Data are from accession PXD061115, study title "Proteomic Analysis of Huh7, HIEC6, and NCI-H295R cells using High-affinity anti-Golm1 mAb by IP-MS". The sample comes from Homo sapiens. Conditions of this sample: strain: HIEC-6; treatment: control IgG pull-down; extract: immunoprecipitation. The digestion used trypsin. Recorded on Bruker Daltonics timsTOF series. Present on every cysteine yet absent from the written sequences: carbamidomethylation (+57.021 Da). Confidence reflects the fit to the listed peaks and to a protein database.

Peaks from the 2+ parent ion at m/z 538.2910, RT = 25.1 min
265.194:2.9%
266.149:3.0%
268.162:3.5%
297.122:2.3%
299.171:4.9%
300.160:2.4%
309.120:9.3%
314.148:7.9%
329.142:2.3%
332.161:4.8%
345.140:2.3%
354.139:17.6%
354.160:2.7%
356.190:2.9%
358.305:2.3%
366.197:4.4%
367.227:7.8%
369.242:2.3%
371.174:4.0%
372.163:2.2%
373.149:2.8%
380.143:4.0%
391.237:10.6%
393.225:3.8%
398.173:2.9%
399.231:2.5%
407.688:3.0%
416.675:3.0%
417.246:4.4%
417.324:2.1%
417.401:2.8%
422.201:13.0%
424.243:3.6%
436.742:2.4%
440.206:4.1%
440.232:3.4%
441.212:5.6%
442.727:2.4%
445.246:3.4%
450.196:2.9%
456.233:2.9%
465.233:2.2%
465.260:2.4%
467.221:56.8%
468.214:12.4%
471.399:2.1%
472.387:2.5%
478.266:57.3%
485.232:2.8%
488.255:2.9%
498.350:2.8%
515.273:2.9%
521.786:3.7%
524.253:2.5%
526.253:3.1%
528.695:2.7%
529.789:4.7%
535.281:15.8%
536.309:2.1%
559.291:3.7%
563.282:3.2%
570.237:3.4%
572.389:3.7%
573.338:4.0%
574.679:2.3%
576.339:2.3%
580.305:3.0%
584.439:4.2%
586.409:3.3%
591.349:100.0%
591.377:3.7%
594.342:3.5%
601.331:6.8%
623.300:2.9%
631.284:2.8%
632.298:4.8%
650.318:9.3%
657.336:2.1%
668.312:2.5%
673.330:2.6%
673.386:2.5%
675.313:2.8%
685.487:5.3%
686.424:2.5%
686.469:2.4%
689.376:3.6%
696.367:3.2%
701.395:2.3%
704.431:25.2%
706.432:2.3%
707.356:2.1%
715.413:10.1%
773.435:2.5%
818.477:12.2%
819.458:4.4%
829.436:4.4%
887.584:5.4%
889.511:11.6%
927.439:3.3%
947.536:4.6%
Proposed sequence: EGANLLSMLK, probability 99%
Mods: none | Calculated mass: 1074.5743 Da | Precursor mass error: -6.4 ppm | Explained intensity: 50% | Backbone bonds with an ion: 6 of 9 | From protein: Pericentrin (PCNT, O95613) | Protein positions: 1136-1145 | Organism: Homo sapiens | Precursor neutral mass: 1074.567 Da
Fragment assignments:
ion	m/z
y3	391.237
y4	478.266
y5	591.349
y6	704.431
y7	818.477
y8	889.511
b5	485.232
y5-H2O	573.338
y6-H2O	686.424
y8-NH3(2+)	436.742
y9-NH3(2+)	465.260
b4-H2O	354.139
b5-H2O	467.221
b6-H2O	580.305
int. ANL	299.171
int. LSM	332.161
int. GANL	356.190
int. LLSM	445.246